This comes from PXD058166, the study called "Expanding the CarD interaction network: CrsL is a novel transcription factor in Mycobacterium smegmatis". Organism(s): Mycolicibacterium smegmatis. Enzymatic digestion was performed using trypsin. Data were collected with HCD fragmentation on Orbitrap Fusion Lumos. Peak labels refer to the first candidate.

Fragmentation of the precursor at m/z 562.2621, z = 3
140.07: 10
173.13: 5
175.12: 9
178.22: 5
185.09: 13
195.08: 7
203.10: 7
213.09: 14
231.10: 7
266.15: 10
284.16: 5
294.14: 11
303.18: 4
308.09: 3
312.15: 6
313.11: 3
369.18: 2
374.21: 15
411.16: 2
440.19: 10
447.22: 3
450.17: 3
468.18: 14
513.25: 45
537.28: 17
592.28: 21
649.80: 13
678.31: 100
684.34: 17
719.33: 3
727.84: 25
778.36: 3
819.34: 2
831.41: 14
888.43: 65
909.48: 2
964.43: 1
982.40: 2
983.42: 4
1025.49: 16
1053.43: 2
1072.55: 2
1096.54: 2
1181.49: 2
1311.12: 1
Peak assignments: y12^2 (678.31), y7 (888.43), y8^2 (513.25), y13^2 (727.84), y10^2 (592.28), y5 (684.34), y4 (537.28), y8 (1025.49), y3 (374.21), y6 (831.41), b2-18 (213.09), y11^2 (649.80), y1 (175.12), a2 (203.10), b2 (231.10), b3-18 (312.15), b10-18 (983.42), y2 (303.18), y13-17^2 (719.33), y14^2 (778.36), b4-18 (369.18), int DSAH (411.16)
Peptide matches:
#1 ETVGDSAHGFFYAQR [99%]
Mods: none
Chemical formula: C75H105N21O24
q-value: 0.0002
Measured neutral mass: 1683.764 Da
Order not shown by the fragments: S6-A7